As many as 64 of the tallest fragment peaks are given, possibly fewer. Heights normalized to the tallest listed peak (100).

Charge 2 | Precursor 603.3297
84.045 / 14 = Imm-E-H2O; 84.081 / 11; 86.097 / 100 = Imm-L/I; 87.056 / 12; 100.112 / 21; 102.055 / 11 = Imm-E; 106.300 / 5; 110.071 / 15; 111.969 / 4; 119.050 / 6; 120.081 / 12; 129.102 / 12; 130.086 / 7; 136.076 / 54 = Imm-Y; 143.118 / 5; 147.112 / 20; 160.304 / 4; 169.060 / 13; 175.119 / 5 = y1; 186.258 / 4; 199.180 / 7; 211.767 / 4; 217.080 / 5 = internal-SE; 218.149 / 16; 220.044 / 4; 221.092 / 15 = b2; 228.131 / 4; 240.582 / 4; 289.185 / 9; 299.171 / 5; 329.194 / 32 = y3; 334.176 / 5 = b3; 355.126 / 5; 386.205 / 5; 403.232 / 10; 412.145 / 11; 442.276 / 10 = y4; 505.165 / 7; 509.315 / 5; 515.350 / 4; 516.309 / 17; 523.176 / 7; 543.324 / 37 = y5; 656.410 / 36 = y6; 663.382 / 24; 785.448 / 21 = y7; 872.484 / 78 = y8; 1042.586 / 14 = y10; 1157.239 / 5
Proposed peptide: YGLSEITLPGR
Match confidence: very high, 99%
Calculated mass: 1204.6452 Da; Precursor error: -0.3 ppm; Bonds covered: 9 of 10; Source protein: TonB-linked outer membrane protein, SusC/RagA family (SAMN05444388_12128, A0A1M5VZ16); Taxon: Flavobacterium johnsoniae; Neutral mass: 1204.645 Da

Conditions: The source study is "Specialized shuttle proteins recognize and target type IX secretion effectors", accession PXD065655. This sample is of Flavobacterium johnsoniae origin. Sample conditions: strain: CJ1827 (streptomycin-resistant derivative of ATCC 17061); material: cell lysate; medium: Casitone Yeast Extract (CYE); extract: anti-GFP co-immunoprecipitation after DSSO cross-linking. The proteins were cleaved with trypsin. The instrument was Q Exactive Plus. The peak lists were processed by MaxQuant, which moves fragments of known charge to their 1+ m/z.